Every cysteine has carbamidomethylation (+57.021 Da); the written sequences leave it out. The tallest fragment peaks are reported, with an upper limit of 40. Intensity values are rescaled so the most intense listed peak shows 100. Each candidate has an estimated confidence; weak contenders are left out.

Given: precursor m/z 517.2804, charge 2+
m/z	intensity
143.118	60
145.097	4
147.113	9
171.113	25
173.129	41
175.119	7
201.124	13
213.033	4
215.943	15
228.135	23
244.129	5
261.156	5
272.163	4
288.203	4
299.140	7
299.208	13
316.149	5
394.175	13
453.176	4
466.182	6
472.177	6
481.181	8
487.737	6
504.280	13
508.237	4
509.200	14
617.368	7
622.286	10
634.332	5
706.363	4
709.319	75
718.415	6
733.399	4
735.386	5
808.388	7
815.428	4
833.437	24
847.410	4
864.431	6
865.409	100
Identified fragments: 173.129 is a2 | 833.437 is y9 | 201.124 is b2 | 504.280 is y6 | 147.113 is y1 | 617.368 is y7 | 718.415 is y8 | 316.149 is b3 | 244.129 is y6-NH3²⁺ | 815.428 is y9-H2O | 272.163 is y3-NH3
Suggested sequence: SIDTLGSAAAK
Chance of being right: 99%
Mods: none
Mass error: +1.1 ppm
Bond coverage: 5 of 10
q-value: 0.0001
Source protein: Acyl-CoA dehydrogenase family member 11 (ACAD11, Q0P5G8)
Residues: 695-705
Likely interfering peptide: AVGVSIDCSK (2+), giving 171.113 is b2 | 228.135 is b3 | 394.175 is y3 | 509.200 is y4 | 622.286 is y5 | 709.319 is y6 | 808.388 is y7 | 865.409 is y8

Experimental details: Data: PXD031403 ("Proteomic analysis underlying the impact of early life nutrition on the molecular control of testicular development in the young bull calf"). In terms of species, the sample is from Bos taurus. Experimental condition: material: testes parenchyma. Peptides were produced with trypsin as the protease. How were the spectra acquired? On Q Exactive, using HCD.